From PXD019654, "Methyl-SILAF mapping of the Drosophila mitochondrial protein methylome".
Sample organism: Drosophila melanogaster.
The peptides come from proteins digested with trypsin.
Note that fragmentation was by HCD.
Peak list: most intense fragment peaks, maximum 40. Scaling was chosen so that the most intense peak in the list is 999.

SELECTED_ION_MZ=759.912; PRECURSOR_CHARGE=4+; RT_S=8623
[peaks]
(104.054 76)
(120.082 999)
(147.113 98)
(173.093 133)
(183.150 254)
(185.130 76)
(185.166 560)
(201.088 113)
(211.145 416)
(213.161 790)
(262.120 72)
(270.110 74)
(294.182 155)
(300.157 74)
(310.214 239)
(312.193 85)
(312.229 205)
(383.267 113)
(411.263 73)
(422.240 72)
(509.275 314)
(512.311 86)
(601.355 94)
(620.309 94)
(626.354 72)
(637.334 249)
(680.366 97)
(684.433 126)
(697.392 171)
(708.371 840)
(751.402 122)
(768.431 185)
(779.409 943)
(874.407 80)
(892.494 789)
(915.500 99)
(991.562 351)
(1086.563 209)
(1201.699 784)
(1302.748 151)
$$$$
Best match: VLVAENAAFNGFTAESLTPLVLAAQSQFK [almost certain]
Modifications: none
Calculated mass: 3035.5968 Da
Matched intensity: 97%
Cleavages seen: 20 of 28
Protein: LD07532p (wal, Q7KLW5)
Protein's organism: Drosophila melanogaster
Observed mass: 3035.619 Da
Ion assignments:
mz,ion
120.082,immonium F
779.409,y(7)+
708.371,y(6)+
213.161,b(2)+
892.494,y(8)+
1201.699,y(11)+
185.166,a(2)+
211.145,internal PL
991.562,y(9)+
509.275,y(4)+
183.150,internal PL-CO
637.334,y(5)+
310.214,internal PLV
1086.563,b(11)+
312.229,b(3)+
768.431,b(8)+
697.392,b(7)+
294.182,y(2)+
1302.748,y(12)+
173.093,internal TA
751.402,b(8)-NH3+
383.267,b(4)+
201.088,internal AE
915.500,b(9)+
147.113,y(1)+
680.366,b(7)-NH3+
620.309,y(5)-NH3+
601.355,y(11)++
512.311,b(5)+
312.193,internal LTP
185.130,internal LA
300.157,internal VAE
411.263,internal TPLV
262.120,internal FN
422.240,y(3)+
626.354,b(6)+